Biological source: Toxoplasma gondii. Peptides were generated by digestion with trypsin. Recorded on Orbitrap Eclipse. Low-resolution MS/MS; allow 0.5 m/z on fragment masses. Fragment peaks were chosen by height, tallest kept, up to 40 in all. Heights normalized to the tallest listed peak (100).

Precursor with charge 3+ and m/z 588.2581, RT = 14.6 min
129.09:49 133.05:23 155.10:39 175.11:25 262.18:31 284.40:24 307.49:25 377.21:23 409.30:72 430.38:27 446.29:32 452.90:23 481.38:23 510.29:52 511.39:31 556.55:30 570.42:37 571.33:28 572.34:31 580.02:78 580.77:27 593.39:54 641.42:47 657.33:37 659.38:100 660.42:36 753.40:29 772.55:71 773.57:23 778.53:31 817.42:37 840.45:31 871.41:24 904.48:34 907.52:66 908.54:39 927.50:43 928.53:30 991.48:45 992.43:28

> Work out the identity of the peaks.
* 175.11 = y1
* 262.18 = y2
* 409.30 = y3
* 510.29 = y4
* 657.33 = y5
* 817.42 = y6
* 904.48 = y7
* 452.90 = y7^2+
* 991.48 = y8
* 572.34 = b5
* 659.38 = b6
* 772.55 = b7
* 430.38 = b8^2+
* 641.42 = b6-H2O
* 660.42 = b6 isotope
* 773.57 = b7 isotope
* 992.43 = y8 isotope

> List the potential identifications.
KPVSC[Carbamidomethyl]SISSC[Carbamidomethyl]M[Oxidation]TM[Oxidation]SR (confidence 99%)

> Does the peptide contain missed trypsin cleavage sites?
Missed cleavages: none.

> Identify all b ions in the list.
b5, b6, b7 and b8.

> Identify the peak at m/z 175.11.
Ion y1 is the peak at m/z 175.11: the last residue (R), charge 1+.

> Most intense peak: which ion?
The ion at m/z 659.38 is b6, corresponding to the first 6 residues (KPVSCS), charge 1+.